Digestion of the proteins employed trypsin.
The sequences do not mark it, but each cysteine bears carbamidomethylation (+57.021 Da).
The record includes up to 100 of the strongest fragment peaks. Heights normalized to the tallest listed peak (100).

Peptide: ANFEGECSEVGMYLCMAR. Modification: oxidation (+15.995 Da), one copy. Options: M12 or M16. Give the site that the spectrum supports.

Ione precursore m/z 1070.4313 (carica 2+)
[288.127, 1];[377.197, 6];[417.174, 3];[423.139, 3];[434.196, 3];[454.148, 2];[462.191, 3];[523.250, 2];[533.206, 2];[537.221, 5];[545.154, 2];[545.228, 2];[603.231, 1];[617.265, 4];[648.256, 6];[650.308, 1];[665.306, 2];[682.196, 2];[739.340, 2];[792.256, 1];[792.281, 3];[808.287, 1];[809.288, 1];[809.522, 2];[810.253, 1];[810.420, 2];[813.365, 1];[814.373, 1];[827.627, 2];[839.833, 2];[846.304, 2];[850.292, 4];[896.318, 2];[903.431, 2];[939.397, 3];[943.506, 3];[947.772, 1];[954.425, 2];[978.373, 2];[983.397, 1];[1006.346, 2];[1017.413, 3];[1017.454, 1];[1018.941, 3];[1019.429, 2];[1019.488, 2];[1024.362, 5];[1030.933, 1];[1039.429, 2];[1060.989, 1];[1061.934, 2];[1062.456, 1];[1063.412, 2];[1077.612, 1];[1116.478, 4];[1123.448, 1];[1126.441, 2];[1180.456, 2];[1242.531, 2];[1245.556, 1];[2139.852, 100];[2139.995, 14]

The peptide is ANFEGECSEVGM[Oxidation]YLCMAR; the site is M12. Ion(s) y(3) at 377.197, y(4) at 537.221 and y(5) at 650.308: match for M12, no match for M16.

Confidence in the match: 99%
Ions assigned: precursor = 2139.852; y(3) = 377.197; b(6) = 648.256; y(4) = 537.221; b(9) = 1024.362; y(9) = 1116.478; b(4) = 462.191; y(8) = 1017.413; b(9)-18 = 1006.346; precursor-17(2+) = 1061.934; b(11) = 1180.456; y(14)(2+) = 839.833; b(7) = 808.287; b(7) iso1 = 809.288; y(5) = 650.308; b(10) = 1123.448; y(10) = 1245.556; y(6) = 813.365